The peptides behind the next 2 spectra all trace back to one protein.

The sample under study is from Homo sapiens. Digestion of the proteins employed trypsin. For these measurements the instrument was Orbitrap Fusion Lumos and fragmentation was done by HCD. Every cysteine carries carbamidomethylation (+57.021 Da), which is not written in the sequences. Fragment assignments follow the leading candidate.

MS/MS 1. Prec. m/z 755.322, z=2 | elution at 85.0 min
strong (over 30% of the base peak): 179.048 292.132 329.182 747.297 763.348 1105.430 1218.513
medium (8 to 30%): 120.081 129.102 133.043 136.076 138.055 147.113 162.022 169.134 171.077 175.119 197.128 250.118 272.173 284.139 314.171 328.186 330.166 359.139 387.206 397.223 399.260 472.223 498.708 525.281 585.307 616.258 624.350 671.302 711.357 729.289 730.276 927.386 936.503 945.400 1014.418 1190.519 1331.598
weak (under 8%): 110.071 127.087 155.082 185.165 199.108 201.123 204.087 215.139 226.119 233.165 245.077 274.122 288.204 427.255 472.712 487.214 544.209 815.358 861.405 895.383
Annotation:
179.048  y_1
747.297  b_6
292.132  y_2
1218.513  b_10
1105.430  b_9
763.348  y_6
133.043  imm C(cam)
1331.598  b_11
472.223  internal-PTCL
585.307  internal-PTCLL
359.139  internal-PTC
927.386  b_8-H2O
945.400  b_8
616.258  b_5
387.206  y_3-H2O
1190.519  a_10
729.289  b_6-H2O
730.276  b_6-NH3
487.214  b_4
274.122  y_2-H2O
544.209  b_9-H2O++
199.108  internal-PT
245.077  internal-DE
Assignment: KENDEMPTCLLC, 0.99

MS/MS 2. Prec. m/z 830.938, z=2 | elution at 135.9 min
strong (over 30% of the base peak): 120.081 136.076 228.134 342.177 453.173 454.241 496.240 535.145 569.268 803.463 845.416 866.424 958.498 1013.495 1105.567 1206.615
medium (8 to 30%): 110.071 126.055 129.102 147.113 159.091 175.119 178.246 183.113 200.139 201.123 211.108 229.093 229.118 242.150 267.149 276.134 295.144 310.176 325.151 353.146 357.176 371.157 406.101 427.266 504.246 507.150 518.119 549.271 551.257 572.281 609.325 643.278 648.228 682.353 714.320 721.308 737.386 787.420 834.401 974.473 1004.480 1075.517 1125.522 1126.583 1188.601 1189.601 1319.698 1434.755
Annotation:
228.134  b_2
342.177  b_3
1206.615  y_10
845.416  y_7
120.081  imm F
1105.567  y_9
958.498  y_8
454.241  y_4
136.076  imm Y
569.268  y_5
682.353  y_6
200.139  a_2
325.151  b_3-NH3
201.123  internal-LD-CO
211.108  b_2-NH3
229.093  internal-NN
1189.601  y_10-H2O 13C
229.118  internal-LD
1319.698  y_11
1188.601  y_10-H2O
110.071  imm H
551.257  y_5-H2O
Assignment: LNNLTFLYLDHNAL, 0.99

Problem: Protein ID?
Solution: Mimecan (OGN, P20774).

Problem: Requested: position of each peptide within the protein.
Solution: KENDEMPTCLLC (86-97), LNNLTFLYLDHNAL (212-225).

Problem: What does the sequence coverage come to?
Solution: Covered: 26 of 298 residues = 9%.